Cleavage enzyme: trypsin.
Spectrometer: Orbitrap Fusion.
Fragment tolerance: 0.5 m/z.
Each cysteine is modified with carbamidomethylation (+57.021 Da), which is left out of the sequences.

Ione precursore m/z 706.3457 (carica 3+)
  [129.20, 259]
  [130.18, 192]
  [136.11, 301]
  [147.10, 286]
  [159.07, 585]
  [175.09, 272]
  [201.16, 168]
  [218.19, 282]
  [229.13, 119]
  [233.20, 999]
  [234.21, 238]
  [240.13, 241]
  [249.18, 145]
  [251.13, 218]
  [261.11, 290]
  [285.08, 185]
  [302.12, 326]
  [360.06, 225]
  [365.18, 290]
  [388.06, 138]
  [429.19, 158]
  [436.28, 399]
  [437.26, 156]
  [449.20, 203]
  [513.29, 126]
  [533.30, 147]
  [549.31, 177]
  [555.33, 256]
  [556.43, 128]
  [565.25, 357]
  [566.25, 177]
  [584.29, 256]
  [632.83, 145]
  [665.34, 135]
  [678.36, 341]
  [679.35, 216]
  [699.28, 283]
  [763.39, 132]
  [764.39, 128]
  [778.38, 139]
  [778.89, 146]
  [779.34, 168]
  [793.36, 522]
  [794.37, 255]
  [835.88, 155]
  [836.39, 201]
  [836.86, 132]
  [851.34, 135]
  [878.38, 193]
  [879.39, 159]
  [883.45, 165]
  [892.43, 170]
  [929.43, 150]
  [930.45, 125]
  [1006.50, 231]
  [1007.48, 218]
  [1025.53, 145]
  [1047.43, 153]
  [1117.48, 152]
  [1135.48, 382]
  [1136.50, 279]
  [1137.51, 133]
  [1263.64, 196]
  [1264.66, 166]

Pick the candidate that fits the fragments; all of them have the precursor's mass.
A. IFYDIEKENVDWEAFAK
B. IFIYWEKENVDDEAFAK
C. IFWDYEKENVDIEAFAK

The peptide is IFWDYEKENVDIEAFAK (C).

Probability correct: 99%
Assigned peaks:
mz,ion
136.11,imm. Y
147.10,y1
159.07,imm. W
218.19,y2
233.20,a2
261.11,b2
365.18,y3
429.19,b3-H2O
436.28,y4
437.26,y4 isotope
565.25,y5
566.25,y5 isotope
632.83,y11++
678.36,y6
778.38,y13++
793.36,y7
794.37,y7 isotope
835.88,y14++
892.43,y8
929.43,y15++
1006.50,y9
1117.48,y10-H2O
1135.48,y10
1136.50,y10 isotope
1263.64,y11
1264.66,y11 isotope